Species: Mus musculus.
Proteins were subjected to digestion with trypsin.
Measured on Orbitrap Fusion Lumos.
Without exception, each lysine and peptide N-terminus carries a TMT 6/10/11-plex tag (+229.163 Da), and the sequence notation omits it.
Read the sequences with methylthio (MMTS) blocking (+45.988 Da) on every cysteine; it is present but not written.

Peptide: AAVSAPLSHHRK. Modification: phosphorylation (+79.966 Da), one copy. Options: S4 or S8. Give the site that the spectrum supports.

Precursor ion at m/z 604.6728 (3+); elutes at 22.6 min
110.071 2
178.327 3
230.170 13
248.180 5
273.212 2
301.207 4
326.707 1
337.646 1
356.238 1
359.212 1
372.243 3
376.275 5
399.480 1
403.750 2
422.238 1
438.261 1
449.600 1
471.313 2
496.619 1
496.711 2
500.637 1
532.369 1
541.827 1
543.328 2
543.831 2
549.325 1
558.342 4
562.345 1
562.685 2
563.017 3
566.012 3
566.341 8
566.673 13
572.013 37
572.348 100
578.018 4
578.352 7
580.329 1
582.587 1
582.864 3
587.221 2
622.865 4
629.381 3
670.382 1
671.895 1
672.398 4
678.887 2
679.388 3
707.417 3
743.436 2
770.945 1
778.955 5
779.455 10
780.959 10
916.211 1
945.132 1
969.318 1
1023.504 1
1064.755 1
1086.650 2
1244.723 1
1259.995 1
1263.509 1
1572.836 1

The position is S8, as in AAVSAPLS[+79.9663]HHRK. ion(s): b4 at 558.342 and b5 at 629.381 | fits: S8 | does not fit: S4.

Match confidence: near certain
Peak labels: {"imm(H)": 110.071, "cleaved tag": 230.170, "a1": 273.212, "b1": 301.207, "y3-17^2": 326.707, "b2": 372.243, "y1": 376.275, "y4^2": 403.750, "y5-98^2": 438.261, "b3": 471.313, "y7-98^2": 543.328, "y7-98^2 iso1": 543.831, "b4": 558.342, "precursor-98^3": 572.013, "b5": 629.381, "y10-98^2": 671.895, "y11-98^2": 707.417}